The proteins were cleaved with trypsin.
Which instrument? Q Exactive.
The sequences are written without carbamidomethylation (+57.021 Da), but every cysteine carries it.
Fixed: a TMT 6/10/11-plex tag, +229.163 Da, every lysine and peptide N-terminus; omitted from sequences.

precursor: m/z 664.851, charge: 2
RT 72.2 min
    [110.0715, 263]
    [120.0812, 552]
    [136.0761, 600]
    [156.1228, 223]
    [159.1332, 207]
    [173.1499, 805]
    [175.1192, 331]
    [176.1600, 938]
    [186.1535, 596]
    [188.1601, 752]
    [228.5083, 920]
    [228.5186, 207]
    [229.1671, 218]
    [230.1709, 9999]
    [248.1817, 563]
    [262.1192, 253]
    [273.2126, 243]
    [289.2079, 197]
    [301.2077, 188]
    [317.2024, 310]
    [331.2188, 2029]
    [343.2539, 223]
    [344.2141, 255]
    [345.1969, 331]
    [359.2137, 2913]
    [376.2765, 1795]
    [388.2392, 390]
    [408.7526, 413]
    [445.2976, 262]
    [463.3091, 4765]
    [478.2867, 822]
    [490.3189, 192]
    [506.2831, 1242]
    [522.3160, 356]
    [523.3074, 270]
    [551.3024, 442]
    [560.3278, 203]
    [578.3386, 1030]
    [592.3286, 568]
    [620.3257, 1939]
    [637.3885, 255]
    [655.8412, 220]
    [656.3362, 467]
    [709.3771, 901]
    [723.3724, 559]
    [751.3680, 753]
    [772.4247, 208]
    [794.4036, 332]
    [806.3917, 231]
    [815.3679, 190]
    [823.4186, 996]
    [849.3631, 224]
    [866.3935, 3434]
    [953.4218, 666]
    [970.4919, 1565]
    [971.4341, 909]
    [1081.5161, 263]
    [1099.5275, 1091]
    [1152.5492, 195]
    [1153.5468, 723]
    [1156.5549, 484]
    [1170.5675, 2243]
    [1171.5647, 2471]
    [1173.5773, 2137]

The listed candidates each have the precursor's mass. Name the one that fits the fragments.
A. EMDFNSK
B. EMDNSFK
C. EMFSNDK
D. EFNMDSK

D; EFNMDSK. Matched b and y ions per candidate: 6 for A, 4 for B, 4 for C and 12 for D.

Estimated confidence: very high, 99%
Assignments: 120.0812 imm(F), 230.1709 tag ion, 262.1192 internal FN, 331.2188 a1, 359.2137 b1, 376.2765 y1, 445.2976 y2-H2O, 463.3091 y2, 478.2867 a2, 506.2831 b2, 560.3278 y3-H2O, 578.3386 y3, 592.3286 a3, 620.3257 b3, 655.8412 prec-H2O++, 656.3362 prec-NH3++, 709.3771 y4, 723.3724 a4, 751.3680 b4, 806.3917 y5-NH3, 823.4186 y5, 849.3631 b5-NH3, 866.3935 b5, 953.4218 b6, 970.4919 y6